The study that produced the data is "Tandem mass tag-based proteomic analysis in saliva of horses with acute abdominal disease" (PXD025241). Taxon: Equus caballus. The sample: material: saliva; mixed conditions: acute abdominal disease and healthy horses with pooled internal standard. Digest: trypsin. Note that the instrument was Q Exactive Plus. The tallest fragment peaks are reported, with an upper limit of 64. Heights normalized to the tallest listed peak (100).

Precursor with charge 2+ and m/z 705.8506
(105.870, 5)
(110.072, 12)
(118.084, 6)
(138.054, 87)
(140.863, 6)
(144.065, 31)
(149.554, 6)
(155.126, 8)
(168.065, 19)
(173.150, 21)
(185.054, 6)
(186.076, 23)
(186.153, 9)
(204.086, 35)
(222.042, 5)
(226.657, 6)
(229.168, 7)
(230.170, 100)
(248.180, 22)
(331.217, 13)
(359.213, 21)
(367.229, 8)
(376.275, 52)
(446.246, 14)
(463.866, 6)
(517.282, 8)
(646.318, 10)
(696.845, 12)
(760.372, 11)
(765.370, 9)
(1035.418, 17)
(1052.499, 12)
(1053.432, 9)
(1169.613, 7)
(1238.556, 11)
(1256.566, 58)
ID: [+229.1629]-ESAENC[+57.0215]DK[+229.1629]
How sure: high
Modified residues: a TMT 6/10/11-plex tag on the N-terminus, carbamidomethylation on C6 and a TMT 6/10/11-plex tag on K8
Formula: C51[13C]8H97N13[15N]2O22S
Monoisotopic mass: 1409.6862 Da
Error: +0.3 ppm
Share of listed intensity explained: 40%
Bonds covered: 6 of 7
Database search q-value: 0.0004
Observed mass: 1409.687 Da
Annotated peaks:
m/z 230.17: tag ion
m/z 331.22: a_1
m/z 359.21: b_1
m/z 376.28: y_1
m/z 446.25: b_2
m/z 517.28: b_3
m/z 646.32: b_4
m/z 696.85: prec-H2O++
m/z 760.37: b_5
m/z 765.37: y_4
m/z 1035.42: b_7
m/z 1052.50: y_7